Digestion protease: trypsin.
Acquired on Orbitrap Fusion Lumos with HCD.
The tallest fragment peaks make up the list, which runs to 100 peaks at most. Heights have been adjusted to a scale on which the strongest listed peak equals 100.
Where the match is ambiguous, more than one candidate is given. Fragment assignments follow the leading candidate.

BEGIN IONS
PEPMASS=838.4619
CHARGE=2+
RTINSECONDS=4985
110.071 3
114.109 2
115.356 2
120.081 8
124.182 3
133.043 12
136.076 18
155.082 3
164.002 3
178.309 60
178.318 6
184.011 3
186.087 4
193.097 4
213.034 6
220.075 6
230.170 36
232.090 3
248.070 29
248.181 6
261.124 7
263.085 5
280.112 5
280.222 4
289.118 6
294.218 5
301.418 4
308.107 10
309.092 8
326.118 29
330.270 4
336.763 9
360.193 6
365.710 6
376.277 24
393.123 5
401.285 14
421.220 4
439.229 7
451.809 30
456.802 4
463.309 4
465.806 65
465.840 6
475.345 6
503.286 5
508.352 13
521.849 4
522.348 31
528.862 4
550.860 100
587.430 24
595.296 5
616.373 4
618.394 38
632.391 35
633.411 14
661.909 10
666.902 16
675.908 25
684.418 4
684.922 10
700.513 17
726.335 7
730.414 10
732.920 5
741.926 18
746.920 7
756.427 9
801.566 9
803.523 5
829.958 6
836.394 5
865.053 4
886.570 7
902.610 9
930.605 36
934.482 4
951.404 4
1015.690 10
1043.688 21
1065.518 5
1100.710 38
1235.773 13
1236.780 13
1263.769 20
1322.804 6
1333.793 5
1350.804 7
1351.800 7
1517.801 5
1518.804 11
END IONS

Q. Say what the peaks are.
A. {"326.118": "y2 +C(cam)F", "587.430": "b1 +(tmt)-K(tmt)", "700.513": "b2 +I", "801.566": "b3 +T", "930.605": "b4 +E", "1043.688": "b5 +L", "522.348": "b5 2+", "1100.710": "b6 +G", "550.860": "b6 2+", "1263.769": "b7 +Y", "632.391": "b7 2+", "1350.804": "b8 +S", "675.908": "b8 2+", "308.107": "y2-H2O", "666.902": "b8-H2O 2+", "746.920": "b9-H2O 2+", "902.610": "a4", "1015.690": "a5", "1235.773": "a7", "1322.804": "a8", "120.081": "imm F", "133.043": "imm C(cam)", "136.076": "imm Y", "230.170": "cleaved tag", "1236.780": "a7 isotope", "1351.800": "b8 isotope"}

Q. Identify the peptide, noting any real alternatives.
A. (tmt)-K(tmt)ITELGYSC(cam)F - 0.99

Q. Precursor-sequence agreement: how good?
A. Referenced to the computed m/z of 838.4601, the error is +2.1 ppm.

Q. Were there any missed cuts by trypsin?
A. After K1; 1 in total.